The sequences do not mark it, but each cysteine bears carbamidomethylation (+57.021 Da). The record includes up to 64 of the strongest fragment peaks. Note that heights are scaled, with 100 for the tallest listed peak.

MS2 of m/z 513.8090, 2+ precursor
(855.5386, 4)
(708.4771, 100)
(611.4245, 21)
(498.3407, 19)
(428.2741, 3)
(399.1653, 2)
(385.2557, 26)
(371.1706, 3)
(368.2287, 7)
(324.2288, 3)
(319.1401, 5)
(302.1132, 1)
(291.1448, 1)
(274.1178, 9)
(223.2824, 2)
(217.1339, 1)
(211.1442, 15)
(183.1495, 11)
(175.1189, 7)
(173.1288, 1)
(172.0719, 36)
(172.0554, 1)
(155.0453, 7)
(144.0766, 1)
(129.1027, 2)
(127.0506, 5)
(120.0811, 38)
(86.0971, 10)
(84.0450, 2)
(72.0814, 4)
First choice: GNFPLLPLR
Probability: 99%
Error: +1.2 ppm
Matched intensity: 91%
Bond coverage: 6 of 8
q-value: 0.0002
Protein: Actin-related protein 2/3 complex subunit 3 (BJF96_g3991, A0A2J8C6L9)
Residues: 19-27
Species: Verticillium dahliae
Precursor neutral mass: 1025.603 Da
Residues the ladder does not order: G1-N2, P7-L8
Explained peaks:
(855.5386, 4) [y7]
(708.4771, 100) [y6]
(611.4245, 21) [y5]
(498.3407, 19) [y4]
(428.2741, 3) [y7++]
(399.1653, 2) [b4-NH3]
(385.2557, 26) [y3]
(371.1706, 3) [unassigned]
(368.2287, 7) [y3-NH3]
(324.2288, 3) [PLL internal]
(319.1401, 5) [b3]
(302.1132, 1) [b3-NH3]
(291.1448, 1) [a3]
(274.1178, 9) [unassigned]
(223.2824, 2) [unassigned]
(217.1339, 1) [unassigned]
(211.1442, 15) [PL internal]
(183.1495, 11) [PL-CO internal]
(175.1189, 7) [y1]
(173.1288, 1) [unassigned]
(172.0719, 36) [b2]
(172.0554, 1) [unassigned]
(155.0453, 7) [b2-NH3]
(144.0766, 1) [a2]
(129.1027, 2) [unassigned]
(127.0506, 5) [unassigned]
(120.0811, 38) [imm F]
(86.0971, 10) [imm L/I]
(84.0450, 2) [unassigned]
(72.0814, 4) [unassigned]

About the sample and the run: Material from Verticillium dahliae JR2 was analysed. Sample details: strain: JR2; material: mycelium; medium: simulated xylem medium; time: 2 days; extract: GFP pull-down eluate. Digested with trypsin. Spectrometer: Q Exactive HF. Note that fragments of known charge are reported as if singly charged.